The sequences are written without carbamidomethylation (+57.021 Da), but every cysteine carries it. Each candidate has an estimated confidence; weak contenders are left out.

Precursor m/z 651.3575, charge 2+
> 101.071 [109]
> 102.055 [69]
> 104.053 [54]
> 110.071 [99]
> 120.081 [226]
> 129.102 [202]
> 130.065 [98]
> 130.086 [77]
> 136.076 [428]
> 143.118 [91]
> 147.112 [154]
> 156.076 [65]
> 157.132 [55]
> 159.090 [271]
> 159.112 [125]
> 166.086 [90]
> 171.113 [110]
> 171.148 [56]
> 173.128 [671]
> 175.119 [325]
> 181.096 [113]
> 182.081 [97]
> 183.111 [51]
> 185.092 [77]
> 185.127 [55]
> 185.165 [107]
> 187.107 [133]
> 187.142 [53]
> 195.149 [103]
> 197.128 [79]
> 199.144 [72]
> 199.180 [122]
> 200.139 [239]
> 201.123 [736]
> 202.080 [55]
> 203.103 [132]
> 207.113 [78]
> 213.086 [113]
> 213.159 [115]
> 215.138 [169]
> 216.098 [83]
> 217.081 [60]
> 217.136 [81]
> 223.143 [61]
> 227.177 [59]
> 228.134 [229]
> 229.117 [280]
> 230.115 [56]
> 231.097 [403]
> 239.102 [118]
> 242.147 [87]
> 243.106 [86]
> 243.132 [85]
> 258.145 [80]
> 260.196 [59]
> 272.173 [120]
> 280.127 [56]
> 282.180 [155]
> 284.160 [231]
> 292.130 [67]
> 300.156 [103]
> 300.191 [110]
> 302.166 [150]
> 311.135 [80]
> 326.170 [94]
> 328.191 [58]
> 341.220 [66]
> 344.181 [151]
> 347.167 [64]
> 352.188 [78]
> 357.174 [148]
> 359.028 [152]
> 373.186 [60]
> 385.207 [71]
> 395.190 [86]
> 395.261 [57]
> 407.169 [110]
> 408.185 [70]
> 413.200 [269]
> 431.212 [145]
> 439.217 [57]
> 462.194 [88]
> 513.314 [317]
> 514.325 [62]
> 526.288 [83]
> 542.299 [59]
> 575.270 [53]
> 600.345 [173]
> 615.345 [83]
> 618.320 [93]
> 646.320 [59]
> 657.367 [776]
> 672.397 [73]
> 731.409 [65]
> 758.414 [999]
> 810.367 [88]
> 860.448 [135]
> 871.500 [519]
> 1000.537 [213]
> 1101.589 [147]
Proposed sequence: SLTELTGSPQLR [0.99]
Precursor mass error: +1.4 ppm
Share of listed intensity explained: 41%
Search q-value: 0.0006
Ions assigned: 101.071: imm(Q) | 102.055: imm(E) | 173.128: a2 | 175.119: y1 | 183.111: b2-H2O | 201.123: b2 | 284.160: b3-H2O | 326.170: internal LTE-H2O | 344.181: internal LTE | 413.200: b4-H2O | 431.212: b4 | 513.314: y4 | 526.288: b5-H2O | 600.345: y5 | 657.367: y6 | 758.414: y7 | 871.500: y8 | 1000.537: y9 | 1101.589: y10

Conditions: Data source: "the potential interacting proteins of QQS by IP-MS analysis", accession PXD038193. organism=Arabidopsis thaliana. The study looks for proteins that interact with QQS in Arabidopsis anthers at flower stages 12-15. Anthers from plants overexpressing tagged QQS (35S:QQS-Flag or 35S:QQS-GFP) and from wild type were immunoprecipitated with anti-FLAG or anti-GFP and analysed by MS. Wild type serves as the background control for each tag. Enzyme: trypsin. For these measurements the instrument was LTQ and fragmentation was done by HCD.